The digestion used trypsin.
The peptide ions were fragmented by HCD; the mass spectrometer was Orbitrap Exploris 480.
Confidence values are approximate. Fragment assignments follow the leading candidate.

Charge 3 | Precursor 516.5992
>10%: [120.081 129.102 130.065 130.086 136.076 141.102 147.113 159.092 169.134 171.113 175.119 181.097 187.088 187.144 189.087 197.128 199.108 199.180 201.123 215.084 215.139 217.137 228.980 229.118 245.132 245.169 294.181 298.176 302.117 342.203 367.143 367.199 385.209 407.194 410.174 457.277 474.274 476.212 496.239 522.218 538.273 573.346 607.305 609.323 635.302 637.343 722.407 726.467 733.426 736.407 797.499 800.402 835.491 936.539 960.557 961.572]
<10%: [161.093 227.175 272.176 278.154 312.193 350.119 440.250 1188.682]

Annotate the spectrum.
ion	m/z
y1-18	129.102
y1-17	130.086
imm. Y	136.076
y1	147.113
y2	278.154
b3	407.194
y4-64	474.274
b4	522.218
y4	538.273
y5-64	573.346
a5	607.305
b5	635.302
y5	637.343
y6-64	736.407
y6	800.402

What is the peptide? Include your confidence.
KYDDLIYVM[Oxidation]LMK (confidence 0.90) / KYDDLIYVMLM[Oxidation]K (confidence 0.05)
Another precursor seems to contribute: LMLDLYANIRPVK, charge 3, m/z 515.96; its peaks: b2 245.132, y6 726.467, y7 797.499, y8 960.557, y10 1188.682